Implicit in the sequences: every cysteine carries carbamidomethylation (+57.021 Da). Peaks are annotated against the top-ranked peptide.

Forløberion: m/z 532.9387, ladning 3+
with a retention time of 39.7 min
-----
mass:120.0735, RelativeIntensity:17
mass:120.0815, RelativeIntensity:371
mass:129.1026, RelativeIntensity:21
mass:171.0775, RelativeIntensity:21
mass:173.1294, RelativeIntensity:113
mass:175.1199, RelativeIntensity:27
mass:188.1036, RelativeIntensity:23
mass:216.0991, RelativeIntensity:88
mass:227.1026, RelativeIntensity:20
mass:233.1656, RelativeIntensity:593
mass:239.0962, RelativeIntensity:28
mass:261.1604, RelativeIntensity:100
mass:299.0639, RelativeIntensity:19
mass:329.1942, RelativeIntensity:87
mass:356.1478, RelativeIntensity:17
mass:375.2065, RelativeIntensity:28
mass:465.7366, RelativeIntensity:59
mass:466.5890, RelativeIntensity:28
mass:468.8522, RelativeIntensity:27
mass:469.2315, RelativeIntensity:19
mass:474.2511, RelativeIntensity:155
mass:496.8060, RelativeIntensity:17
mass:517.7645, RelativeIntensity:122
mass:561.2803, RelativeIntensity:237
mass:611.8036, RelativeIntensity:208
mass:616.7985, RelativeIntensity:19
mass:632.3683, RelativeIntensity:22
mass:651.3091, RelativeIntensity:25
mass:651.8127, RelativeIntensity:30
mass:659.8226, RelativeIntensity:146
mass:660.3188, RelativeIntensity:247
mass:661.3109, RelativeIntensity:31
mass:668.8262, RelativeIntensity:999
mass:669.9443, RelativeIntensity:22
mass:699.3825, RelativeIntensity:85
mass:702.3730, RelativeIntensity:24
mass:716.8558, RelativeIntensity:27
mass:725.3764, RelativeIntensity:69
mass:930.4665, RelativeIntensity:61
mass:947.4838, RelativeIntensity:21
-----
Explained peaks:
175.1199 y(1) +R
329.1942 y(3) +PG
632.3683 y(5) +FR
947.4838 y(8) +PSM
474.2511 y(8)^2+
517.7645 y(9)^2+ +S
561.2803 y(10)^2+ +S
611.8036 y(11)^2+ +T
668.8262 y(12)^2+ +N
725.3764 y(13)^2+ +I
261.1604 b(2) +FI
375.2065 b(3) +N
930.4665 y(8)-NH3
465.7366 y(8)-NH3^2+
659.8226 y(12)-H2O^2+
660.3188 y(12)-NH3^2+
716.8558 y(13)-NH3^2+
233.1656 a(2)
188.1036 int. NT-CO
216.0991 int. NT
120.0815 immonium F
Likeliest peptide: FINTSSPSMFRPGR (confident)
Formula: C70H109N21O20S
Calculated monoisotopic mass: 1595.7878 Da
Error: +4.0 ppm
Share of listed intensity explained: 86%
Backbone bonds with an ion: 9 of 13
Species: Homo sapiens
Precursor neutral mass: 1595.794 Da

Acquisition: Sample: Homo sapiens. Dissociation method: HCD.